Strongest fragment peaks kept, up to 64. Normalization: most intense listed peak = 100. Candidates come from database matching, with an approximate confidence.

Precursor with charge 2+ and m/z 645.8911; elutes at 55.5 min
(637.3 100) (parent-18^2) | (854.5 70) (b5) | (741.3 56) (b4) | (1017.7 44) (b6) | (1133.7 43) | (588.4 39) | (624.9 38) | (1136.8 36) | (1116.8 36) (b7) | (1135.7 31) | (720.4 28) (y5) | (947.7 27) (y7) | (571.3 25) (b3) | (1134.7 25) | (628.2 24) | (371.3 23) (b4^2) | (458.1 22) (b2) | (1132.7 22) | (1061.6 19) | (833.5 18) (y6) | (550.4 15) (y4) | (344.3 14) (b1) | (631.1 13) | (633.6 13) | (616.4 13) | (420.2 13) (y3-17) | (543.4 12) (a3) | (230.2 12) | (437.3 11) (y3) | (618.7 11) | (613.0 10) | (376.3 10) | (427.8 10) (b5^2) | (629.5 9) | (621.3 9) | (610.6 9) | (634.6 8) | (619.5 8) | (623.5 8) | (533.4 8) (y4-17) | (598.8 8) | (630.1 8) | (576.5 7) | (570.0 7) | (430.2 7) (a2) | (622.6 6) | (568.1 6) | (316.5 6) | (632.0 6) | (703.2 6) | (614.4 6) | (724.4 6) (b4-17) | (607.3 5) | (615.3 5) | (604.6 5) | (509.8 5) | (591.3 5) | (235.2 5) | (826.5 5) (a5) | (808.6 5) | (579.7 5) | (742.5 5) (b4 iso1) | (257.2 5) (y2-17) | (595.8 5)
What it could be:
  [TMT6plex]-NNIK[Acetyl]LYVR: almost certain, 99%
Mods: a TMT 6/10/11-plex tag on the N-terminus and acetylation on K4
Elemental formula: C56[13C]4H100N15[15N]O15
Calculated mass: 1289.7659 Da
Share of listed intensity explained: 52%
Backbone bonds with an ion: 7 of 7
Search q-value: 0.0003
Neutral mass: 1289.768 Da

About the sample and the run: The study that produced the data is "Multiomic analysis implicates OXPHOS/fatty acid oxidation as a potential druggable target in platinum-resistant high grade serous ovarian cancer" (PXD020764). The sample under study is from Homo sapiens. Sample conditions: material: cells; health: high grade serous ovarian cancer; extract: acetyl-lysine peptide enrichment (acetylome); multiplexed conditions: cell line pairs (platinum-sensitive and resistant), carboplatin 8 h, 24 h or vehicle, plus bridge channel. The peptides come from proteins digested with trypsin. The instrument in this experiment was Orbitrap Fusion; ions were fragmented by CID. Fragments were measured at unit resolution, so match them within 0.5 m/z.